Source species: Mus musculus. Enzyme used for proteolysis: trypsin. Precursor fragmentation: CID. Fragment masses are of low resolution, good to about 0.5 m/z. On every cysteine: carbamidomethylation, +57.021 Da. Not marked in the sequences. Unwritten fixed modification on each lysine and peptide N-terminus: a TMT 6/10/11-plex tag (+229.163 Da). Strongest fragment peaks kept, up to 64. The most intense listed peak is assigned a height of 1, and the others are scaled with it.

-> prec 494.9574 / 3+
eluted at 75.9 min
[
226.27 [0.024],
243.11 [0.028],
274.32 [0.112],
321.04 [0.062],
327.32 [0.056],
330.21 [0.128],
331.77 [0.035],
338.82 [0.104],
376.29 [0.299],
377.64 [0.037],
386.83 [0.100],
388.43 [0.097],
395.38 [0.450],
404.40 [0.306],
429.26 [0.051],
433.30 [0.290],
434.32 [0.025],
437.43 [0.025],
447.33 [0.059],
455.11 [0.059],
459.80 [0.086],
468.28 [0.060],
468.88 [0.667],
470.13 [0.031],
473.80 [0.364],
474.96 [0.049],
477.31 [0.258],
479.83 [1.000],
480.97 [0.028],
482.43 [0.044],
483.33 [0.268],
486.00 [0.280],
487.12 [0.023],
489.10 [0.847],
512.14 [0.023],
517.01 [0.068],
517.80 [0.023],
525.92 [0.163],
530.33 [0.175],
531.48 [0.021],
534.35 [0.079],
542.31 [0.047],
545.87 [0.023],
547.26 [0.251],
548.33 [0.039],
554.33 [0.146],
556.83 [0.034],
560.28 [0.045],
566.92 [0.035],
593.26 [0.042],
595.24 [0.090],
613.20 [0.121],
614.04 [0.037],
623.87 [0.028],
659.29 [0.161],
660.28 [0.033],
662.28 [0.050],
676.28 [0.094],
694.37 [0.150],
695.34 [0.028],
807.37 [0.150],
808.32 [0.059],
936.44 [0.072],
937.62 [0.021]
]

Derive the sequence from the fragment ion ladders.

Charge 3+ and m/z 494.9574 put the neutral mass of the precursor at 1481.850 Da.

Series: y; read from: C-terminus; start: water plus a proton (19.018):
y1 376.29: +357.27 = K(+229.16)
y2 433.30: +57.01 = G
y3 547.26: +113.96 = N
y4 676.28: +129.02 = E
Delta mass, final y ion to intact peptide (MH+): 806.58 = a gap, not read here

b series read N-terminus first; origin at a proton (1.007):
b 593.26: +592.25 = a gap, not read here
b 694.37: +101.11 = T
b 807.37: +113.00 = L/I
b 936.44: +129.07 = E
Step from the last b ion to MH+ less water: 528.41 = a gap, not read here

Putting the steps together: {592.25}TLENGK. This is not a full sequence. Leu and Ile weigh the same, so both are written L.

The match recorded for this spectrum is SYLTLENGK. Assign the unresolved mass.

(+229.16)-SYL accounts for the 592.25 gap (calc. 592.342).
The peptide's calculated mass is 1481.850 Da.

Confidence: 99%
Peak identities: [(274.32, "y(3)++"), (338.82, "y(4)++ or b(4)-H2O++"), (376.29, "y(1)"), (395.38, "y(5)++"), (404.40, "b(5)++"), (433.30, "y(2)"), (434.32, "y(2) 13C"), (459.80, "b(6)-H2O++"), (468.88, "b(6)++"), (489.10, "p-H2O+++"), (525.92, "b(7)++"), (530.33, "y(3)-NH3"), (531.48, "y(3)-NH3 13C"), (547.26, "y(3)"), (548.33, "y(3) 13C"), (554.33, "b(8)++"), (593.26, "b(3)"), (659.29, "y(4)-NH3"), (660.28, "y(4)-NH3 13C"), (676.28, "y(4)"), (694.37, "b(4)"), (695.34, "b(4) 13C"), (807.37, "b(5)"), (808.32, "b(5) 13C"), (936.44, "b(6)"), (937.62, "b(6) 13C")]